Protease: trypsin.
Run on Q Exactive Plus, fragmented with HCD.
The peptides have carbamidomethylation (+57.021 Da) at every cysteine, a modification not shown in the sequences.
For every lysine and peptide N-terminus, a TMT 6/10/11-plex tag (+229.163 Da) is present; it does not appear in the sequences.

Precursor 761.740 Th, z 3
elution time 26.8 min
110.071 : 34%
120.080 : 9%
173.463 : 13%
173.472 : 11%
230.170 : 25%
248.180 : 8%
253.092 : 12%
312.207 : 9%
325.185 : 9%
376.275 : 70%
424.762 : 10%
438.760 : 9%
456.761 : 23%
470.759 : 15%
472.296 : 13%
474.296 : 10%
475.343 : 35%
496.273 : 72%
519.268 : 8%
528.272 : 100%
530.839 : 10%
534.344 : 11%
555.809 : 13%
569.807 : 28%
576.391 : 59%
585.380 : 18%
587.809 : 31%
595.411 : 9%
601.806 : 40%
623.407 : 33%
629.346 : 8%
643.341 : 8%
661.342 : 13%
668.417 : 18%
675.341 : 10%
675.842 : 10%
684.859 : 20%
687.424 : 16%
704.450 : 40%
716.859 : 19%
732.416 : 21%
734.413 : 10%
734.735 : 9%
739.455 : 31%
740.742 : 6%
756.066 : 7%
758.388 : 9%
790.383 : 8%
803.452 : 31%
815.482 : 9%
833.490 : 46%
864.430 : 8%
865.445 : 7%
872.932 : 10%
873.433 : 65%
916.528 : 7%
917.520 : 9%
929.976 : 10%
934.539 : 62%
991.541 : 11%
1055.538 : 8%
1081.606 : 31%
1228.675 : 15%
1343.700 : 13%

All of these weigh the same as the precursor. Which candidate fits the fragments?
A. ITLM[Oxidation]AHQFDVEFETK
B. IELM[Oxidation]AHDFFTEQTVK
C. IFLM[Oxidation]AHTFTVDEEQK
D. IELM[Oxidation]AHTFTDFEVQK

Answer: B (IELM[Oxidation]AHDFFTEQTVK). b and y ions matched in the spectrum: 2 for A, 19 for B, 1 for C and 7 for D.

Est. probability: 0.99
Identified fragments: b7^2 at 528.272 | y1 at 376.275 | y6 at 934.539 | y3 at 576.391 | y5 at 833.490 | y4 at 704.450 | b8^2 at 601.806 | y2 at 475.343 | immonium H at 110.071 | b5-64 at 739.455 | b5 at 803.452 | y7 at 1081.606 | intact tag at 230.170 | b4 at 732.416 | b10-18^2 at 716.859 | b4-64 at 668.417 | b3 at 585.380 | y4-17 at 687.424 | b6^2 at 470.759 | y8 at 1228.675 | y9 at 1343.700 | b2 at 472.296 | internal-HD at 253.092 | b7-64 at 991.541 | b9^2+i at 675.842 | b9^2 at 675.341 | immonium F at 120.080 | y5-18 at 815.482 | y6-17 at 917.520 | b7-18^2 at 519.268 | b7 at 1055.538 | b11^2 at 790.383 | prec-17^3 at 756.066 | y6-18 at 916.528